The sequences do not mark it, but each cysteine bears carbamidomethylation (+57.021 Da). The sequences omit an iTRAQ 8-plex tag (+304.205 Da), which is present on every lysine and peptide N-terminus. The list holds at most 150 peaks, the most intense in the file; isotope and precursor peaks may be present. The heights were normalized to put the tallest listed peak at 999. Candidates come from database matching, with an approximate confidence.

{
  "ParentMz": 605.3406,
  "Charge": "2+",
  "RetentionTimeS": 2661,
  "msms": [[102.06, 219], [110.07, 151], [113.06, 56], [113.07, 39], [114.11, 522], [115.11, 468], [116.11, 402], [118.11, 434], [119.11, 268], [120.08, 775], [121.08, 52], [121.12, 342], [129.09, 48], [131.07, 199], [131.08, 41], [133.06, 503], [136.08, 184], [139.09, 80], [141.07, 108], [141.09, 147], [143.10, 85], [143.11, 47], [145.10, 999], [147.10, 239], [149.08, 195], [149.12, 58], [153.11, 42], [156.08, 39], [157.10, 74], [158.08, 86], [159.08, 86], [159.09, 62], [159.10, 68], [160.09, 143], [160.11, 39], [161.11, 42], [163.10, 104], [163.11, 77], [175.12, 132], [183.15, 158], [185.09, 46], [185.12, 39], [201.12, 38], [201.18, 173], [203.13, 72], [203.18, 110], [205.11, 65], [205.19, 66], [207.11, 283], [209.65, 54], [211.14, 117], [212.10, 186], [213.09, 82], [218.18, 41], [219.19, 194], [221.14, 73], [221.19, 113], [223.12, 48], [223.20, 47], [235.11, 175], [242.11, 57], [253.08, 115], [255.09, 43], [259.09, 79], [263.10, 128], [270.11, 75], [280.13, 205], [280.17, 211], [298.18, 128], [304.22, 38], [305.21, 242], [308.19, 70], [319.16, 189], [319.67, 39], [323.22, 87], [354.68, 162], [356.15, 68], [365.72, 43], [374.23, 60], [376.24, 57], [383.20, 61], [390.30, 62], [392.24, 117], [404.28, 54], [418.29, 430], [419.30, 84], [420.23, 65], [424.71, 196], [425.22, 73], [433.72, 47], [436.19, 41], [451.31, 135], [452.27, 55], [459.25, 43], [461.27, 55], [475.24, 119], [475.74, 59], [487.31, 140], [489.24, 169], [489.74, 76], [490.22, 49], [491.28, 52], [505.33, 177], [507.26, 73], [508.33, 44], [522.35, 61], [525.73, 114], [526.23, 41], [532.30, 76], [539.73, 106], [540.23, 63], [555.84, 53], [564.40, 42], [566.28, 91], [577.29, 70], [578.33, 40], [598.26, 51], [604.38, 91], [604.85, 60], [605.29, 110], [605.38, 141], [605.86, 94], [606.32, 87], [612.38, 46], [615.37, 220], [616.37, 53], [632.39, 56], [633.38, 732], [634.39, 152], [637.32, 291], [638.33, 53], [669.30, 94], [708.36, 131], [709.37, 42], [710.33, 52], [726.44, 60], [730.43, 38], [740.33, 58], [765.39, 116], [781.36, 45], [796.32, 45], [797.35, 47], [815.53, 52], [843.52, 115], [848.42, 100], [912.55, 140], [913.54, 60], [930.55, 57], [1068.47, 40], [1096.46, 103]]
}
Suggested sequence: LSQPLSFN - confident, 98%
Chemical formula: C48[13C]7H88N13[15N]O16
Calculated mass: 1208.6708 Da
Cleavages seen: 7 of 7
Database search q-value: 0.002
Measured neutral mass: 1208.667 Da
Fragment assignments: 633.38: b3; 114.11: reporter; 133.06: y1; 115.11: reporter; 118.11: reporter; 418.29: b1; 116.11: reporter; 121.12: reporter; 119.11: reporter; 615.37: b3-H2O; 280.17: int(PLS-H2O); 280.13: y2; 505.33: b2; 634.39: b3 13C; 912.55: b6-H2O; 487.31: b2-H2O; 263.10: y2-NH3; 298.18: int(PLS); 843.52: b5; 419.30: b1 13C; 577.29: y5; 390.30: a1; 913.54: b6-H2O 13C; 930.55: b6; 616.37: b3-H2O 13C; 815.53: a5; 730.43: b4

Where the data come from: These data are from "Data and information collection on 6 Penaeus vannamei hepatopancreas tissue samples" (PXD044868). The sample originates from Penaeus vannamei. Sample conditions: material: hepatopancreas; treatment: white spot syndrome virus infection; time: 12 h post infection. The digest was prepared with trypsin. The instrument used was Q Exactive HF.